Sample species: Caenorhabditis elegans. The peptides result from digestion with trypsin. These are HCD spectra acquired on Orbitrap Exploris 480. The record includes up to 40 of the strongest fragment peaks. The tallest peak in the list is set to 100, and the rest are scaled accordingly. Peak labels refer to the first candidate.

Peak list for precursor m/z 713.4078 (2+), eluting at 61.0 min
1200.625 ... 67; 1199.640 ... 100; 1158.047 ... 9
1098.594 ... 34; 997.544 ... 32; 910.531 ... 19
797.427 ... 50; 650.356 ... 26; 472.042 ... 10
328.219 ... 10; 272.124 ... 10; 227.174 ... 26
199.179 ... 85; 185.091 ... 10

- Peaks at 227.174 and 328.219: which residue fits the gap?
  Taking the difference yields 101.045, in agreement with threonine (T), residue mass 101.048.

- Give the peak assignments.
  650.356 y5 | 797.427 y6 +F | 997.544 y8 +SL | 1098.594 y9 +T | 1199.640 y10 +T | 227.174 b2 +II | 328.219 b3 +T | 199.179 a2

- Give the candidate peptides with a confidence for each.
  IITTSLFQTVFR [high]

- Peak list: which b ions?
  b2 and b3.

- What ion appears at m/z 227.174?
  The m/z 227.174 peak is b2, meaning the first 2 residues (II), charge 1+.

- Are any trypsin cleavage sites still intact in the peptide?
  It has none.

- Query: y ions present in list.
  y5, y6, y8, y9 and y10.